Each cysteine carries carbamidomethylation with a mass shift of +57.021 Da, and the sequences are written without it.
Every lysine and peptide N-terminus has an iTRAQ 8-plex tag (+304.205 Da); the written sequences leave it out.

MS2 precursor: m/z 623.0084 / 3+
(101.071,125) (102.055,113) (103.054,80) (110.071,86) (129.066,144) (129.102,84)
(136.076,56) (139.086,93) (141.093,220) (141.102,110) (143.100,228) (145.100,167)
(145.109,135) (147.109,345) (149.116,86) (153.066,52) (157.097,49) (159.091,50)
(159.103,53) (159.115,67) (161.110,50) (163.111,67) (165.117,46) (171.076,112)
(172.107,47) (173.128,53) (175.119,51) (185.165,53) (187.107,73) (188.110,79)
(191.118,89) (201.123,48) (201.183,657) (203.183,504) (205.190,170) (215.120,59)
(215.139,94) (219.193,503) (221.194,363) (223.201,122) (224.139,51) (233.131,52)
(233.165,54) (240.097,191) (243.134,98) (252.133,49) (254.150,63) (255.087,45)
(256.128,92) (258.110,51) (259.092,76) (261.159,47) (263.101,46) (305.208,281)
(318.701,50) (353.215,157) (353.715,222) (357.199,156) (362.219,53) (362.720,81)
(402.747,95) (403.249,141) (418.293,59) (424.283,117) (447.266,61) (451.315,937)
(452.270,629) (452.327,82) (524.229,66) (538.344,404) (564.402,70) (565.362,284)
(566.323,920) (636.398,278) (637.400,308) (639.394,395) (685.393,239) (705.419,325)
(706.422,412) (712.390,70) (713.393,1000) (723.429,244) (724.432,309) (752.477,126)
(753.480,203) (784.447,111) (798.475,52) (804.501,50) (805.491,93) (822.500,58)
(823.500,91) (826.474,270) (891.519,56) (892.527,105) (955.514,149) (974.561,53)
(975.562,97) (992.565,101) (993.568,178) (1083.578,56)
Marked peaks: 101.071 imm. Q, 102.055 imm. E, 424.283 a1, 451.315 y1, 566.323 b2, 685.393 a3, 713.393 b3, 784.447 y4, 798.475 a4, 826.474 b4, 955.514 b5, 1083.578 b6
ID: FNFLEQAFDK
Chance of being right: 98%
Monoisotopic mass: 1866.0137 Da
Precursor mass error: -5.5 ppm
Cleavages seen: 6 of 9
Taxon: Homo sapiens
Precursor neutral mass: 1866.003 Da
Order not shown by the fragments: F1-N2, A7-D9

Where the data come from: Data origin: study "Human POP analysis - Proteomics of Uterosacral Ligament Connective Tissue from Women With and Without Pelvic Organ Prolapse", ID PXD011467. In terms of species, the sample is from Homo sapiens. The sample: material: uterosacral ligament connective tissue. The enzyme used for digestion was trypsin. The peptides were measured on Q Exactive.